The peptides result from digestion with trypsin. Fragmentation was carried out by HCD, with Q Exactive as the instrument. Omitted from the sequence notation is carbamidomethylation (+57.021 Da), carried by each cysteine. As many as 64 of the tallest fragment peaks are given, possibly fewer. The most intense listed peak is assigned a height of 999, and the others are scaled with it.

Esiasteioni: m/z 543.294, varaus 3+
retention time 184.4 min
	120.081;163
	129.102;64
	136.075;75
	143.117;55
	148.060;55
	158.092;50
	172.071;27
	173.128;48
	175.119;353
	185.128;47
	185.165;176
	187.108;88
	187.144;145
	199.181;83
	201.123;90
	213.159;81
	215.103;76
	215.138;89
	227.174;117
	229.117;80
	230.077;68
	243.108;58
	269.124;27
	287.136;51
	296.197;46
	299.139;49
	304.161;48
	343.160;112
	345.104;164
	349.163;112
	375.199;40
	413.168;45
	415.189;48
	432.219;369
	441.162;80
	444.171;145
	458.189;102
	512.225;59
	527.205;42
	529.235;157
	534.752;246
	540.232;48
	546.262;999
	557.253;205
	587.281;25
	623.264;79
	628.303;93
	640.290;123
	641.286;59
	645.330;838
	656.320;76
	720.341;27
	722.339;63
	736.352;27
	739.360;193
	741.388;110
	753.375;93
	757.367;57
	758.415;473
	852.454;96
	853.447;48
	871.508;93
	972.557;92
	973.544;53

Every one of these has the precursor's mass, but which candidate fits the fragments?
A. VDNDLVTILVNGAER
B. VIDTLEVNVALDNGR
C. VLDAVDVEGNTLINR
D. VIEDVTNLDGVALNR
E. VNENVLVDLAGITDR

Answer: A
Per candidate, the matched b and y ions number 14 for A, 3 for B, 2 for C, 2 for D and 2 for E.

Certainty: 0.99
Peaks accounted for: [(175.12, "y1"), (304.16, "y2"), (375.20, "y3"), (432.22, "y4"), (546.26, "y5"), (645.33, "y6"), (758.42, "y7"), (871.51, "y8"), (972.56, "y9"), (215.10, "b2"), (444.17, "b4"), (557.25, "b5"), (656.32, "b6"), (757.37, "b7"), (158.09, "y1-NH3"), (287.14, "y2-NH3"), (415.19, "y4-NH3"), (529.24, "y5-NH3"), (628.30, "y6-NH3"), (741.39, "y7-NH3"), (540.23, "b5-NH3"), (739.36, "b7-H2O"), (852.45, "b8-H2O"), (187.11, "a2"), (172.07, "int. NG"), (173.13, "int. VT-CO"), (185.17, "int. LV-CO"), (187.14, "int. TI-CO"), (199.18, "int. IL-CO"), (201.12, "int. VT"), (213.16, "int. LV"), (215.14, "int. TI"), (227.17, "int. IL"), (229.12, "int. DL"), (230.08, "int. DN"), (243.11, "int. NGA"), (343.16, "int. NDL"), (345.10, "int. DND"), (458.19, "int. DNDL")]